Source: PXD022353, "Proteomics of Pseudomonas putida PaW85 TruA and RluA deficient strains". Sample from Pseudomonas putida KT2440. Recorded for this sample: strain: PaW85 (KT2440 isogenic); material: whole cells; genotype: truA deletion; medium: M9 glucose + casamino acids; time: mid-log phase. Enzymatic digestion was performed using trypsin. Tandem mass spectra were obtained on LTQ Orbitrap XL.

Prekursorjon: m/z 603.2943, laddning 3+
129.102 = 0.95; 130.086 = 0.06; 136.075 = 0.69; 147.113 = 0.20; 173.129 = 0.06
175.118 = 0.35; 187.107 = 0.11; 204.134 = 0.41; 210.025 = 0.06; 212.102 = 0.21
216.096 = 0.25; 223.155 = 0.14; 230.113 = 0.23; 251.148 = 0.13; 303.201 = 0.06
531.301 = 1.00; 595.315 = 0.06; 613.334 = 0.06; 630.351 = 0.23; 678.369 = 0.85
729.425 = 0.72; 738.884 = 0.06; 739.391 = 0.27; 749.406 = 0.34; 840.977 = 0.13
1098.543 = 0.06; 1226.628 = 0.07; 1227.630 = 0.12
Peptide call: SQQMDMATSVVQQAVGK
How sure: 90%
Modifications: none
Error: +0.4 ppm
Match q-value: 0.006
Protein match: Pyrroloquinoline quinone biosynthesis protein PqqE (PP_0367, Q88QW7)
Protein positions: 70-86
Species: Pseudomonas putida
Observed mass: 1806.861 Da
Order not shown by the fragments: S1-Q2, Q3-V10, Q12-A14
Marked peaks: 129.102 y1-H2O; 729.425 y7; 204.134 y2; 216.096 b2; 630.351 y6; 147.113 y1; 187.107 y2-NH3; 303.201 y3; 613.334 y6-NH3; 130.086 y1-NH3
Probable co-eluting peptide: GATVHIKGEYAFGWLR (3+, m/z 602.32): 175.118 y1; 230.113 b3; 531.301 y4; 678.369 y5; 749.406 y6; 1226.628 y10